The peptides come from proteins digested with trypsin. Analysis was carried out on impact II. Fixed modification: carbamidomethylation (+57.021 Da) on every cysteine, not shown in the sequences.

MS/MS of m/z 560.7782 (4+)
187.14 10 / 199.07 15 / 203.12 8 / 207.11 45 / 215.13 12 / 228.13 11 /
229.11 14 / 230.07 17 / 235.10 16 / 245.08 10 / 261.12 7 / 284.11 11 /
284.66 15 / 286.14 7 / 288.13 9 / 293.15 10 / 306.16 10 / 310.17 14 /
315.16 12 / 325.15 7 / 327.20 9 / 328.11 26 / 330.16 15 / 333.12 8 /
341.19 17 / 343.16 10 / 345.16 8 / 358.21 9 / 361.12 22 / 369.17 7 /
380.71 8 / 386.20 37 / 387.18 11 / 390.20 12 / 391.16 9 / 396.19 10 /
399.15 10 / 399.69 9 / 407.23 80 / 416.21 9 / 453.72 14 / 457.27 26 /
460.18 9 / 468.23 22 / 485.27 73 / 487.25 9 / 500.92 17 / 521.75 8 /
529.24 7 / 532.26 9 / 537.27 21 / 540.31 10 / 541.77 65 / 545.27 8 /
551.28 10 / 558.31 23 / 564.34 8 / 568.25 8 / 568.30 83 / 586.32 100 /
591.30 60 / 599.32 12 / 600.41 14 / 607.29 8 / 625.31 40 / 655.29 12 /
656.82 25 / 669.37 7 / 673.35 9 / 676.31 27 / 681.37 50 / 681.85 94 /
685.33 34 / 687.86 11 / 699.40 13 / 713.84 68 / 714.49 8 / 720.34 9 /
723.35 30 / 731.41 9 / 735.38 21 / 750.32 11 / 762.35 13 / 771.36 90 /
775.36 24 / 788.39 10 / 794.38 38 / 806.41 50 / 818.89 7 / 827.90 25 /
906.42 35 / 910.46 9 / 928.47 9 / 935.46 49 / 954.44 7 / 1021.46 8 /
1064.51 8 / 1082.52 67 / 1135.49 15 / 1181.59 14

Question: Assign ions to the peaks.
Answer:
310.17: y2
407.23: y3
735.38: y6
806.41: y7
935.46: y8
468.23: y8 2+
1082.52: y9
541.77: y9 2+
1181.59: y10
591.30: y10 2+
656.82: y11 2+
685.33: y12 2+
713.84: y13 2+
771.36: y14 2+
827.90: y15 2+
315.16: b3
386.20: b4
485.27: b5
586.32: b6
699.40: b7
928.47: b10
293.15: y2-NH3
390.20: y3-NH3
1064.51: y9-H2O
762.35: y14-H2O 2+
818.89: y15-H2O 2+
369.17: b4-NH3
568.30: b6-H2O
284.66: b6-H2O 2+
910.46: b10-H2O
521.75: b11-NH3 2+
358.21: a4
457.27: a5
261.12: int(PY)
286.14: int(DAV)
343.16: int(LDGG)
345.16: int(GGMV)
361.12: int(DGGM)

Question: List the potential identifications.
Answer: {"KADAVTLDGGMVFEAGRDPYK": "99%"}